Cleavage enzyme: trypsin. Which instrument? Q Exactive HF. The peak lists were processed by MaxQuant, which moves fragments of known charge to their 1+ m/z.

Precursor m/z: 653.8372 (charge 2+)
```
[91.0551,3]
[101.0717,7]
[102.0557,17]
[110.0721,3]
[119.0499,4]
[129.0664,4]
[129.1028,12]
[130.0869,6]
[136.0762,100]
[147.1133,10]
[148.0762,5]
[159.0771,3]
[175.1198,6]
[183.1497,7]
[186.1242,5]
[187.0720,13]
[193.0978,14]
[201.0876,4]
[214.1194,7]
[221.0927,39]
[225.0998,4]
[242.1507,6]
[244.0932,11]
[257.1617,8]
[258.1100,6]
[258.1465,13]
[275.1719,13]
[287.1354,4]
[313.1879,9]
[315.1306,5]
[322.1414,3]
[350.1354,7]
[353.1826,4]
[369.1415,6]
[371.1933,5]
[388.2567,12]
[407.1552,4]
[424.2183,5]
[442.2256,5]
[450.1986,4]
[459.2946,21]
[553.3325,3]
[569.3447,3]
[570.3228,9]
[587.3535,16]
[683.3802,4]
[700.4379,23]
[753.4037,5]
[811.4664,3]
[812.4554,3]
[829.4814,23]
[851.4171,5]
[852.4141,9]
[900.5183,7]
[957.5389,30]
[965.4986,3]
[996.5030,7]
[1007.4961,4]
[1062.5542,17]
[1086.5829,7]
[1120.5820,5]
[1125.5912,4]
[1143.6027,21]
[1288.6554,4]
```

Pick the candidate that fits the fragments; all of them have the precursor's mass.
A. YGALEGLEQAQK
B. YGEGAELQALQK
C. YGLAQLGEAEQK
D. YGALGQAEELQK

YGEGAELQALQK, option B. How many b and y ions match? 5 for A, 14 for B, 5 for C and 6 for D.

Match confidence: high
Assignments:
101.0717  imm Q
102.0557  imm E
129.0664  int GA
129.1028  y1-H2O
130.0869  y1-NH3
136.0762  imm Y
147.1133  y1
159.0771  int GE-CO
187.0720  int GE
193.0978  a2
201.0876  int AE
221.0927  b2
242.1507  int LQ
244.0932  int GEG
257.1617  y2-H2O
258.1100  int EGA
258.1465  y2-NH3
275.1719  y2
313.1879  int LQA
315.1306  int GEGA
322.1414  a3
350.1354  b3
353.1826  int ELQ-H2O
371.1933  int ELQ
388.2567  y3
407.1552  b4
459.2946  y4
570.3228  y5-NH3
587.3535  y5
700.4379  y6
811.4664  y7-H2O
812.4554  y7-NH3
829.4814  y7
900.5183  y8
957.5389  y9
1086.5829  y10
1125.5912  y11-H2O
1143.6027  y11